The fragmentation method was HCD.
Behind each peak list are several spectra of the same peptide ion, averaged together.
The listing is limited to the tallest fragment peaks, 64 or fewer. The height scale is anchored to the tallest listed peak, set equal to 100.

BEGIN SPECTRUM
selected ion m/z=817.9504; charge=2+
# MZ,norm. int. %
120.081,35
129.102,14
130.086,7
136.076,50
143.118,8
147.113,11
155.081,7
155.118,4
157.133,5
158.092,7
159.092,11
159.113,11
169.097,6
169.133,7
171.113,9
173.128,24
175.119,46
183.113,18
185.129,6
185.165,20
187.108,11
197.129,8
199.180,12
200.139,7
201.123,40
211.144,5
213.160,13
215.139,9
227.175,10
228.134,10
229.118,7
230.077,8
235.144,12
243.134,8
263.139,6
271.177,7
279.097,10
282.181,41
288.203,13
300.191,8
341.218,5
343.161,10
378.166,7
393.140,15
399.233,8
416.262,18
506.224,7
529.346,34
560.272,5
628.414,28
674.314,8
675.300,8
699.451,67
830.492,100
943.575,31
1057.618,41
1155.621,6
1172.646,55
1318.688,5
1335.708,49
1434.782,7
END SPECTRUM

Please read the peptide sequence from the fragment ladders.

The precursor ion (m/z 817.9504, charge 2+) has a neutral mass of 1633.886 Da.

y series from the C-terminal end, starting value H2O + H+ (19.018):
y1 175.119: +156.101 = R
y2 288.203: +113.084 = L/I
y3 416.262: +128.059 = Q
y4 529.346: +113.084 = L/I
y5 628.414: +99.068 = V
y6 699.451: +71.037 = A
y7 830.492: +131.041 = M
y8 943.575: +113.083 = L/I
y9 1057.618: +114.043 = N
y10 1172.646: +115.028 = D
y11 1335.708: +163.062 = Y
y12 1434.782: +99.074 = V
Whole peptide (MH+) minus the last y ion: 200.11 = perhaps L/I + S, or T + V (order unknown)

b fragments, read from the N-terminus, starting with one proton (1.007):
b2 201.123: +200.116 = perhaps L/I + S, or T + V (order unknown)
b3 300.191: +99.068 = V

These steps get as far as <gap 200.116>VYDNLMAVLQLR, leaving the gaps open. Any L could be I.

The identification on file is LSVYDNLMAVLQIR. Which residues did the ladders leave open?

LS weighs 200.116, for the gap of 200.116.
Peptide mass: 1633.886 Da (calculated).

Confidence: secure
Matched peaks: 136.076 (Y immonium), 143.118 (internal AV-CO), 158.092 (y1-NH3), 159.113 (internal SV-CO), 169.097 (internal SV-H2O), 171.113 (internal AV), 173.128 (a2), 175.119 (y1), 183.113 (b2-H2O), 185.165 (internal VL-CO), 187.108 (internal SV), 200.139 (internal NL-CO), 201.123 (b2), 213.160 (internal VL), 228.134 (internal NL), 230.077 (internal DN), 235.144 (internal VY-CO), 263.139 (internal VY), 271.177 (y2-NH3), 279.097 (internal YD), 282.181 (b3-H2O), 288.203 (y2), 300.191 (b3), 341.218 (internal VLQ), 343.161 (internal DNL), 378.166 (internal VYD), 393.140 (internal YDN), 399.233 (y3-NH3), 416.262 (y3), 506.224 (internal YDNL), 529.346 (y4), 560.272 (b5-H2O), 628.414 (y5), 674.314 (b6-H2O), 675.300 (b6-NH3), 699.451 (y6), 830.492 (y7), 943.575 (y8), 1057.618 (y9), 1155.621 (y10-NH3), 1172.646 (y10), 1318.688 (y11-NH3), 1335.708 (y11), 1434.782 (y12)